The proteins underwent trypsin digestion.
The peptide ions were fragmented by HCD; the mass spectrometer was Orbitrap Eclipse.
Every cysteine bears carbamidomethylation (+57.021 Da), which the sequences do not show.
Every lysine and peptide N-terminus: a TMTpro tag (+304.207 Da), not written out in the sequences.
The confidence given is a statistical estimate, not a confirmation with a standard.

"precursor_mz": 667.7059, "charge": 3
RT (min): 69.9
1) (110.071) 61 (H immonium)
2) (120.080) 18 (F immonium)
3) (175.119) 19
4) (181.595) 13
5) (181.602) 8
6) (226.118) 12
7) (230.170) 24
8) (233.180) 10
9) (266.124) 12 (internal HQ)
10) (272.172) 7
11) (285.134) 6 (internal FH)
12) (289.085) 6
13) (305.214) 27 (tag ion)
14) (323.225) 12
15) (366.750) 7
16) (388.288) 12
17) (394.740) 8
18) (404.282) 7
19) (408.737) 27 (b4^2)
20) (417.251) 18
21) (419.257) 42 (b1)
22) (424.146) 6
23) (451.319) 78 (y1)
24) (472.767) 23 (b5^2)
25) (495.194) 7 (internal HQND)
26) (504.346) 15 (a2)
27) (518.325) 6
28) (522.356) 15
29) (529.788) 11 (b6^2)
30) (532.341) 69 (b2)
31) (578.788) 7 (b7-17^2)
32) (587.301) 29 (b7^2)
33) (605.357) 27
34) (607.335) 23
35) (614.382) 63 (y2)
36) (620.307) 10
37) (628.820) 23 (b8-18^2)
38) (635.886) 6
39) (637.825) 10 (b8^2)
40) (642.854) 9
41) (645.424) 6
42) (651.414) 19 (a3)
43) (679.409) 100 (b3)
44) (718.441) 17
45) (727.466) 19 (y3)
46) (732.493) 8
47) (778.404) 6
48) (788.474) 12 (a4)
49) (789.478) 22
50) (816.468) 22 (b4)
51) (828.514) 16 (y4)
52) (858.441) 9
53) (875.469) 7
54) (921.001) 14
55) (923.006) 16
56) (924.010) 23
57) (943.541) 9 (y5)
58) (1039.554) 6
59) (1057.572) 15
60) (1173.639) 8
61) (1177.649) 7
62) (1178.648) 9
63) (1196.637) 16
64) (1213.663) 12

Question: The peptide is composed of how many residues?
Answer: It contains 11 residues.

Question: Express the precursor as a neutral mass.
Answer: First m/z − 1.00728, then × 3: 2000.096 Da.

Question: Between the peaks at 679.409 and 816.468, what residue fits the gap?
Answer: The peaks are 137.059 apart, matching histidine (H) with residue mass 137.059.

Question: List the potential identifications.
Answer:
1. NIFHQNDTIYK: 0.99

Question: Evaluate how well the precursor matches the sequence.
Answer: We calculate m/z 667.7065, so the error is -0.9 ppm.